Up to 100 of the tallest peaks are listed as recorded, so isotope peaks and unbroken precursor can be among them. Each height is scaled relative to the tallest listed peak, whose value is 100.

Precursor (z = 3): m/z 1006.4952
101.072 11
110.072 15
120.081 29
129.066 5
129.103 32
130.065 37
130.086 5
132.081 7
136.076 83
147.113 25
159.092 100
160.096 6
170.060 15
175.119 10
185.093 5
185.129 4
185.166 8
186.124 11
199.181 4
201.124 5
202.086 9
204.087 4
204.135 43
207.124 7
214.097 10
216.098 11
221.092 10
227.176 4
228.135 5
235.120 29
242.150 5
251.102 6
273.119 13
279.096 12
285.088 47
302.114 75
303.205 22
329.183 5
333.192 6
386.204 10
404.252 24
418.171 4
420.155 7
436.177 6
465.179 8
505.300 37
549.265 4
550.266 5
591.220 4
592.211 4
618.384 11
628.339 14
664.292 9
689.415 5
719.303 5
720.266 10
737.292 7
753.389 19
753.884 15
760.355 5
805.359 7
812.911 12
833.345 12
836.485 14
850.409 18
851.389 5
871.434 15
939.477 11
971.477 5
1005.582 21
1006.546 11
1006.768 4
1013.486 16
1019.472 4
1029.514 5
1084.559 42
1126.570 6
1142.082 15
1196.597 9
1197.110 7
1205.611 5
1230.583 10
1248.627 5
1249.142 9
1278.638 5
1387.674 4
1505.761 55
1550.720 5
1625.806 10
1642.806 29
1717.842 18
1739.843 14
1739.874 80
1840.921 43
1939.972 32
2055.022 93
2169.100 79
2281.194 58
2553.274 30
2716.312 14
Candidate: WDYGSQLIDVTPHPNNQTDFAITTVGK (prob. 0.99)
Calculated monoisotopic mass: 3016.4567 Da
Backbone bonds with an ion: 19 of 26
Organism: Trypanosoma brucei
Order not fixed by the main ion series: W1-D2, S5-Q6, P14-D19
Matched peaks: Imm-Q = 101.072 | Imm-H = 110.072 | Imm-F = 120.081 | y1-H2O = 129.103 | y1-NH3 = 130.086 | Imm-Y = 136.076 | y1 = 147.113 | Imm-W = 159.092 | Imm-W M+1 = 160.096 | internal AI = 185.129 | y2-H2O = 186.124 | internal LI-CO = 199.181 | internal VT = 201.124 | y2 = 204.135 | internal PH-CO = 207.124 | internal SQ = 216.098 | internal YG = 221.092 | internal LI = 227.176 | internal PH = 235.120 | internal QL = 242.150 | internal DY-CO = 251.102 | internal GSQ = 273.119 | internal DY = 279.096 | b2 = 302.114 | y3 = 303.205 | internal SQL = 329.183 | internal GSQL = 386.204 | y4 = 404.252 | b3 = 465.179 | y5 = 505.300 | b5-H2O = 591.220 | y6 = 618.384 | y7 = 689.415 | b6-NH3 = 720.266 | b6 = 737.292 | y14²⁺ = 753.389 | y14²⁺ M+1 = 753.884 | y15-H2O²⁺ = 812.911 | b7-NH3 = 833.345 | y8 = 836.485 | y20²⁺ = 1084.559 | y22-NH3²⁺ = 1196.597 | y23²⁺ = 1248.627 | y14 = 1505.761 | y15-NH3 = 1625.806 | y15 = 1642.806 | y16 = 1739.874 | y17 = 1840.921 | y18 = 1939.972 | y19 = 2055.022 | y21 = 2281.194 | y24 = 2553.274

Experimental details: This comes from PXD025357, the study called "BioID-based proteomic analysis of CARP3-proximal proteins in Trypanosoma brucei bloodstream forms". Origin (species): Trypanosoma brucei. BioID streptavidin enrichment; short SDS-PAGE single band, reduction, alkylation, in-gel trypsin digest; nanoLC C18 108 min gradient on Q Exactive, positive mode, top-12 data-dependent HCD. Protease used: trypsin. Note that the instrument was Q Exactive. The peak lists were processed by MaxQuant, which moves fragments of known charge to their 1+ m/z.